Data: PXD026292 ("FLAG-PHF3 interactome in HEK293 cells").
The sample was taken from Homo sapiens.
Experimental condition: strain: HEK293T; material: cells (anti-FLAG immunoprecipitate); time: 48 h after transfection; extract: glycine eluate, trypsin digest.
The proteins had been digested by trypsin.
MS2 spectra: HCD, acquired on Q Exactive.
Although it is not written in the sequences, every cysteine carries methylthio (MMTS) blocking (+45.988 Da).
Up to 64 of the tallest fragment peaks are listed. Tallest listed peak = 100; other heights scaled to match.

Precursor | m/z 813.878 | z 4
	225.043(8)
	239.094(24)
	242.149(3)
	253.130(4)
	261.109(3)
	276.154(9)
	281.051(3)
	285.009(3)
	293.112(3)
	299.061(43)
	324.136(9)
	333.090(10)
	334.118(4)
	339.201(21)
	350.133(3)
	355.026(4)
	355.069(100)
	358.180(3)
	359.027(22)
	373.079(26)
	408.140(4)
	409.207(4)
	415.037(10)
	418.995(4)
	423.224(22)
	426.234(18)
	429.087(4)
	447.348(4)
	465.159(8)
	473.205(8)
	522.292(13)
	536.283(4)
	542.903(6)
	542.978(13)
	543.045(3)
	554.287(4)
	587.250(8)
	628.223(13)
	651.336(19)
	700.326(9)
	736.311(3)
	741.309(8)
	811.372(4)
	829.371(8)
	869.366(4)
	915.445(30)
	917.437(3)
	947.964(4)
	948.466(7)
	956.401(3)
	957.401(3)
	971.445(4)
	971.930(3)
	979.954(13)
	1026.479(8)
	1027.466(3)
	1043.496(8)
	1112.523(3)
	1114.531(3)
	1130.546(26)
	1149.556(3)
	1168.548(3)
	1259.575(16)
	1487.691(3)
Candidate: GYEDYLQSPLQPLM(+15.99)DNLESQTYEVFEK
Confidence: confident, 99%
Explained intensity: 43%; Cleavages seen: 15 of 26; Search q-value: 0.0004; Protein match: Protein arginine N-methyltransferase 5 (PRMT5, O14744); Residues: 303-329; Stretches of unproven order: G1-E3, P9-Q11, P12-L17, T21-Y22, E26-K27
Annotated peaks:
  276.154 y2+
  423.224 y3+
  522.292 y4+
  651.336 y5+
  915.445 y7+
  1043.496 y8+
  1130.546 y9+
  1259.575 y10+
  979.954 y16++
  350.133 b3+
  465.159 b4+
  628.223 b5+
  741.309 b6+
  869.366 b7+
  956.401 b8+
  1026.479 y8-NH3+
  1112.523 y9-H2O+
  971.445 y16-NH3++
  1487.691 b13-NH3+
  339.201 int(PLQ)
  358.180 int(PLM(+15.99))
  408.140 int(YED)
  426.234 int(LQSP)
  473.205 int(PLM(+15.99)D)
  587.250 int(PLM(+15.99)DN)
  957.401 b8+ isotope